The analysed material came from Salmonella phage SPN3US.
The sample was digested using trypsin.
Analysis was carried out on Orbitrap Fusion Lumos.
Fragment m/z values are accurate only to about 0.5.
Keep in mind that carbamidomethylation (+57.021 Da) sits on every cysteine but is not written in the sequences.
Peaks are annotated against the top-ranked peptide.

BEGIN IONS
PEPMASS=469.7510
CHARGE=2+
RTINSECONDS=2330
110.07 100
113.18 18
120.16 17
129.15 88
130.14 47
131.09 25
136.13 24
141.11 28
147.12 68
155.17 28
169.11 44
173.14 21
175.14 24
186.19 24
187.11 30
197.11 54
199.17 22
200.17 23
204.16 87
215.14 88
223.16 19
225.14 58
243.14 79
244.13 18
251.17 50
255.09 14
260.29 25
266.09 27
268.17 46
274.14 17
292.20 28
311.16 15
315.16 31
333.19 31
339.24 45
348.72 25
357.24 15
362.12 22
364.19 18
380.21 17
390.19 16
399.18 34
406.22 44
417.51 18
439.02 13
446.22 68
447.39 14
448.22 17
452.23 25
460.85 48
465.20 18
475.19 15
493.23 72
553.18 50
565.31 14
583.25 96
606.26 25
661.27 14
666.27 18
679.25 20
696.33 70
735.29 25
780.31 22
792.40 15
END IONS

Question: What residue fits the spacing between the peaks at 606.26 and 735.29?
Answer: For a gap of 129.03, the match is glutamate (E), with residue mass 129.04.

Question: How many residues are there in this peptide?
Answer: Length: 8 residues.

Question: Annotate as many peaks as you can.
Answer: y1 +K 147.12; y2 +G 204.16; y3 +E 333.19; y4 +L 446.22; y5 +H 583.25; y5^2 292.20; y6 +L 696.33; y6^2 348.72; y7^2 +T 399.18; b2 +[Delta:H(2)C(2)]-DT 243.14; b4 +LH 493.23; b5 +L 606.26; b6 +E 735.29; b7 +G 792.40; y1-H2O 129.15; y2-H2O 186.19; y2-NH3 187.11; y5-H2O 565.31; b2-H2O 225.14; b4-H2O 475.19; a2 215.14; precursor-H2O^2 460.85; Imm-H 110.07; y4 13C 447.39

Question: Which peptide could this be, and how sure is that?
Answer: [Delta:H(2)C(2)]-DTLHLEGK
ID confidence: 0.85
Competing matches: n/a

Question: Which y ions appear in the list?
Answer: y1, y2, y3, y4, y5, y6 and y7.

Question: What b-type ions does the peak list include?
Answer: b2, b4, b5, b6 and b7.

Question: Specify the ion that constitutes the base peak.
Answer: m/z 110.07 is Imm-H: the immonium ion of histidine.

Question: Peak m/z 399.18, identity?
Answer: m/z 399.18 = y7^2; the last 7 residues (TLHLEGK), charge 2+.